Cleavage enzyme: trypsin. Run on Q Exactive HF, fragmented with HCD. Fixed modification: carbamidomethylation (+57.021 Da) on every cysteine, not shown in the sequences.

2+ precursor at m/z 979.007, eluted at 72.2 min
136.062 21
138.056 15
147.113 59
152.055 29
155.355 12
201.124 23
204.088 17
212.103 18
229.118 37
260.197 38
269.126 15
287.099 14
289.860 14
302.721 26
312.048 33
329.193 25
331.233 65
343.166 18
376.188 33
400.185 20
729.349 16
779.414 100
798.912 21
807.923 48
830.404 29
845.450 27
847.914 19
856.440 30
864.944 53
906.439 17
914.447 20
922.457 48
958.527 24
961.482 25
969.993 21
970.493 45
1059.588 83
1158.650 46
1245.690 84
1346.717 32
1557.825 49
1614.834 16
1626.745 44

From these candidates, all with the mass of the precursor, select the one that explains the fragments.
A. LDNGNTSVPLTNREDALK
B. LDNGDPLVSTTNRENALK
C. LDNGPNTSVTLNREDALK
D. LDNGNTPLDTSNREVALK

Option C. Matched b and y ions: 15 for A, 13 for B, 19 for C and 14 for D.

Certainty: 0.99
Fragment ions: 147.11: y_1; 201.12: a_2; 212.10: internal-PN; 229.12: b_2; 260.20: y_2; 269.13: internal-NGP; 287.10: internal-DNG; 331.23: y_3; 343.17: b_3; 400.19: b_4; 779.41: y_14 2+; 798.91: y_15-H2O 2+; 807.92: y_15 2+; 845.45: y_7; 856.44: y_16-NH3 2+; 864.94: y_16 2+; 922.46: y_17 2+; 958.53: y_8; 969.99: prec-H2O 2+; 970.49: prec-NH3 2+; 1059.59: y_9; 1158.65: y_10; 1245.69: y_11; 1346.72: y_12; 1557.83: y_14; 1614.83: y_15; 1626.75: b_15